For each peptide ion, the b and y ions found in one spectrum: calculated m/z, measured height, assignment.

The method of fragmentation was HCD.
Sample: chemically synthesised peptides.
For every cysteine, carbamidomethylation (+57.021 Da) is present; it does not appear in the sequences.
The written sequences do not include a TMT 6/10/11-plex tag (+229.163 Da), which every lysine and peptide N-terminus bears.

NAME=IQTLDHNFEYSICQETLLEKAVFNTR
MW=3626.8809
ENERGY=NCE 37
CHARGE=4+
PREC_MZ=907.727
175.119 80 <y1>
343.254 110 <b1>
390.210 50 <y3>
469.269 539 <b6^2>
471.313 80 <b2>
526.290 999 <b7^2>
532.824 90 <y7^2>
537.278 90 <y4>
572.361 70 <b3>
599.825 280 <b8^2>
653.888 100 <y9^2>
664.346 460 <b9^2>
685.445 120 <b4>
707.383 100 <y6>
745.878 110 <b10^2>
760.954 90 <y11^2>
800.472 689 <b5>
825.475 140 <y12^2>
889.504 130 <y13^2>
937.530 70 <b6>
969.519 270 <y14^2>
1026.062 120 <y15^2>
1064.641 50 <y7>
1069.578 250 <y16^2>
1151.109 140 <y17^2>
1193.684 50 <y8>
1215.630 120 <y18^2>

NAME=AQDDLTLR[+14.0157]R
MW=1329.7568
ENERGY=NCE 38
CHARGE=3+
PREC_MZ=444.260
173.121 10 <y2^2>
175.119 450 <y1>
229.664 40 <y3^2>
280.187 60 <y4^2>
301.207 190 <b1>
336.729 999 <y5^2>
345.236 20 <y2>
394.243 360 <y6^2>
429.266 200 <b2>
451.756 40 <y7^2>
458.320 40 <y3>
515.786 60 <y8^2>
544.293 370 <b3>
559.367 50 <y4>
578.830 80 <b8^2>
659.320 879 <b4>
672.452 30 <y5>
772.404 70 <b5>
873.452 50 <b6>
986.536 10 <b7>

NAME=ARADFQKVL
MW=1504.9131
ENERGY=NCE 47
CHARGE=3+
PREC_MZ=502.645
132.102 70 <y1>
229.158 260 <b2^2>
231.170 140 <y2>
264.676 40 <b3^2>
301.207 140 <b1>
322.190 999 <b4^2>
395.724 50 <b5^2>
457.308 60 <b2>
459.753 140 <b6^2>
528.346 40 <b3>
588.428 140 <y3>
643.372 220 <b4>
716.487 20 <y4>
790.441 90 <b5>
863.555 40 <y5>
918.500 190 <b6>
978.582 20 <y6>

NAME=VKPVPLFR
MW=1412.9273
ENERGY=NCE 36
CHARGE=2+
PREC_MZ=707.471
175.119 999 <y1>
322.187 100 <y2>
329.239 330 <b1>
435.271 10 <y3>
441.812 769 <b4^2>
490.339 90 <b5^2>
532.324 260 <y4>
543.355 210 <y7^2>
546.881 629 <b6^2>
620.415 250 <b7^2>
631.393 30 <y5>
686.497 659 <b2>
728.445 589 <y6>
783.549 70 <b3>
882.618 519 <b4>
1085.703 440 <y7>
1092.755 210 <b6>
1239.823 470 <b7>

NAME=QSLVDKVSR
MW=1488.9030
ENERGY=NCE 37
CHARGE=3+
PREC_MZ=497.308
175.119 480 <y1>
262.151 80 <y2>
358.229 210 <b1>
359.742 999 <y4^2>
361.219 40 <y3>
417.256 90 <y5^2>
445.261 280 <b2>
466.790 60 <y6^2>
523.332 70 <y7^2>
558.345 350 <b3>
565.353 519 <b6^2>
566.848 250 <y8^2>
614.887 230 <b7^2>
657.413 140 <b4>
658.403 420 <b8^2>
718.477 60 <y4>
772.440 490 <b5>
833.504 60 <y5>
932.573 50 <y6>
1045.657 30 <y7>
1132.689 100 <y8>

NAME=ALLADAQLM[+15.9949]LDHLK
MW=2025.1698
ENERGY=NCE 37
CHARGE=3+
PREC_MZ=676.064
301.207 180 <b1>
313.713 460 <y3^2>
371.226 140 <y4^2>
376.276 909 <y1>
414.291 250 <b2>
427.768 110 <y5^2>
489.360 819 <y2>
501.286 90 <y6^2>
527.375 380 <b3>
557.828 70 <y7^2>
598.413 290 <b4>
621.858 10 <y8^2>
626.419 669 <y3>
657.376 50 <y9^2>
713.440 999 <b5>
714.890 20 <y10^2>
741.446 400 <y4>
750.408 20 <y11^2>
769.416 40 <b12^2>
784.477 440 <b6>
806.950 10 <y12^2>
825.958 10 <b13^2>
854.530 270 <y5>
912.535 649 <b7>
1001.565 50 <y6>
1025.619 150 <b8>
1114.649 20 <y7>
1172.655 30 <b9>
1400.766 30 <b11>

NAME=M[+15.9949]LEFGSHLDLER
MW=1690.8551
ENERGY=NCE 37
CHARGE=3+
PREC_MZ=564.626
175.119 370 <y1>
304.162 50 <y2>
377.206 110 <b1>
391.711 480 <y6^2>
417.246 480 <y3>
435.227 100 <y7^2>
463.738 90 <y8^2>
490.290 130 <b2>
524.260 50 <b7^2>
532.273 739 <y4>
537.272 260 <y9^2>
580.802 10 <b8^2>
601.794 20 <y10^2>
619.332 240 <b3>
638.316 90 <b9^2>
645.357 999 <y5>
658.336 30 <y11^2>
694.858 10 <b10^2>
766.401 50 <b4>
782.416 220 <y6>
823.422 110 <b5>
869.448 100 <y7>
910.454 190 <b6>
926.469 170 <y8>
1073.537 80 <y9>
1202.580 30 <y10>
1315.664 20 <y11>

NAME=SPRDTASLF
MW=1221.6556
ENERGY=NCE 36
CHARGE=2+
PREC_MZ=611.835
166.086 370 <y1>
279.170 190 <y2>
317.202 290 <b1>
343.195 869 <b4^2>
366.202 10 <y3>
393.719 160 <b5^2>
429.238 170 <b6^2>
472.754 999 <b7^2>
529.296 629 <b8^2>
570.356 40 <b3>
685.383 60 <b4>
786.431 30 <b5>
809.415 20 <y7>
857.468 100 <b6>
906.468 360 <y8>
944.500 380 <b7>
1057.584 100 <b8>

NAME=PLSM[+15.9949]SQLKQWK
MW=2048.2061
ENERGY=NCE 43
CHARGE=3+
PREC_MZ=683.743
327.223 100 <b1>
376.276 999 <y1>
440.307 490 <b2>
524.339 120 <y4^2>
527.339 410 <b3>
562.355 619 <y2>
580.881 80 <y5^2>
644.911 280 <y6^2>
680.407 50 <b8^2>
688.427 150 <y7^2>
690.414 360 <y3>
805.460 50 <y9^2>
1047.672 90 <y4>
1160.756 30 <y5>
1673.945 40 <b10>

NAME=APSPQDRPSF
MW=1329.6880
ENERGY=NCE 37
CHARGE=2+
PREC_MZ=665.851
166.086 10 <y1>
253.118 60 <y2>
301.207 999 <b1>
350.171 240 <y3>
398.260 40 <b2>
423.709 70 <y7^2>
485.292 450 <b3>
491.269 480 <b7^2>
506.272 539 <y4>
515.751 20 <y9^2>
539.796 10 <b8^2>
583.312 70 <b9^2>
621.299 50 <y5>
710.403 90 <b5>
749.358 20 <y6>
825.430 270 <b6>
846.410 150 <y7>
933.442 60 <y8>
1030.495 829 <y9>

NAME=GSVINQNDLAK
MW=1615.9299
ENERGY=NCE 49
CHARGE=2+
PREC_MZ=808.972
287.192 270 <b1>
374.224 999 <b2>
376.276 270 <y1>
447.313 170 <y2>
473.292 599 <b3>
560.397 110 <y3>
586.376 170 <b4>
675.424 30 <y4>
700.419 100 <b5>
789.467 20 <y5>
828.478 20 <b6>
942.521 10 <b7>
1057.548 50 <b8>